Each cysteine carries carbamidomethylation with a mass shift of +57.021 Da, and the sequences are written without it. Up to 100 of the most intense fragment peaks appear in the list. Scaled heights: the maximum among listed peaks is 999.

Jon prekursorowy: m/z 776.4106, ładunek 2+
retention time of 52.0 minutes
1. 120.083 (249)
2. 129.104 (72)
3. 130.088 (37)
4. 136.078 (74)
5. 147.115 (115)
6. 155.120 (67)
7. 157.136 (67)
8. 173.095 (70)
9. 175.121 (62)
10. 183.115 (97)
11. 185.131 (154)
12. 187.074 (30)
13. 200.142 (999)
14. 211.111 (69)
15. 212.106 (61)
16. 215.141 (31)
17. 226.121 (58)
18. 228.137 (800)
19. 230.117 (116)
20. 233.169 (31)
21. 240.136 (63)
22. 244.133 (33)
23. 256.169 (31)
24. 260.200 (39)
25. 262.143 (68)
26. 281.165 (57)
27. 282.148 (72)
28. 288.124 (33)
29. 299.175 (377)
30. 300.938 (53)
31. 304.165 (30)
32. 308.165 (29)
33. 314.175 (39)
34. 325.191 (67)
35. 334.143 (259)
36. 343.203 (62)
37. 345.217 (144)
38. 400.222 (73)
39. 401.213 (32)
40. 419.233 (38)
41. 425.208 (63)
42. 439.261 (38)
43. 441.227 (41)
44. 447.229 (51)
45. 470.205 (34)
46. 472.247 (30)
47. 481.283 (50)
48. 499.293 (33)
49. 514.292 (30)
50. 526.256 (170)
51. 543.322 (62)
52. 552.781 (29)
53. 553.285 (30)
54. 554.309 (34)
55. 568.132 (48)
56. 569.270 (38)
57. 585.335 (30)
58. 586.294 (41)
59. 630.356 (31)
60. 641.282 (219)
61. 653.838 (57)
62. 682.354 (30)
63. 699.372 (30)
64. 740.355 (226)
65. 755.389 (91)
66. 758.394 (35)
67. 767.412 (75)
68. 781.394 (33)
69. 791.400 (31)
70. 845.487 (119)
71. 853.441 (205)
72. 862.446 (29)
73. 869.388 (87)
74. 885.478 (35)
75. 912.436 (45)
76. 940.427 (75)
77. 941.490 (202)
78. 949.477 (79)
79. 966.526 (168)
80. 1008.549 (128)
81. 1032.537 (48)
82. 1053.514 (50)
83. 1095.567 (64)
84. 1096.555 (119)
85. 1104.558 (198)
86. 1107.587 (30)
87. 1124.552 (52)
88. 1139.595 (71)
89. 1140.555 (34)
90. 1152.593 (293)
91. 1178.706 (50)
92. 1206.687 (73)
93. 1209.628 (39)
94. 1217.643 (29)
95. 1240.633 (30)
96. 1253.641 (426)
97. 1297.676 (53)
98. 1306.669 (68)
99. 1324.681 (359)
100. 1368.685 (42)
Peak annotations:
147.115 y_1 +K
262.143 y_2 +D
425.208 y_3 +Y
526.256 y_4 +T
641.282 y_5 +D
740.355 y_6 +V
853.441 y_7 +L
966.526 y_8 +L
1095.567 y_9 +E
1152.593 y_10 +G
1253.641 y_11 +T
1324.681 y_12 +A
228.137 b_2 +NL
299.175 b_3 +A
400.222 b_4 +T
586.294 b_6 +GE
699.372 b_7 +L
129.104 y_1-H2O
130.088 y_1-NH3
244.133 y_2-H2O
1306.669 y_12-H2O
653.838 y_12-H2O++
211.111 b_2-NH3
281.165 b_3-H2O
282.148 b_3-NH3
682.354 b_7-NH3
1008.549 b_10-H2O
200.142 a_2
157.136 internal LA-CO
173.095 internal AT
185.131 internal LA
187.074 internal GE
288.124 internal TGE
136.078 imm(Y)
Best hit: NLATGELLVDTYDK (almost certain)
Formula: C68H110N16O25; Calculated mass: 1550.7828 Da; Precursor mass error: +15.4 ppm; Explained intensity: 58%; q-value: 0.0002; Protein match: FAD-dependent oxidoreductase (RAK27_10280, A0AAW9K4C9); Residues: 93-106; Protein's organism: Carnobacterium maltaromaticum; Precursor neutral mass: 1550.807 Da; Stretches of unproven order: N1-L2
Likely co-fragmented peptide: QTLLFSATM[+15.9949]PDAIK/2 at m/z 776.42, with b_2 230.117, y_2 260.200, b_3 343.203, y_5 543.322, y_8 862.446, y_9 949.477, y_10 1096.555, y_11 1209.628

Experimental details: The sample: material: bacterial cells; medium: meat simulation medium; time: exponential growth phase. For digestion, trypsin was used. Measured on Q Exactive HF-X (HCD).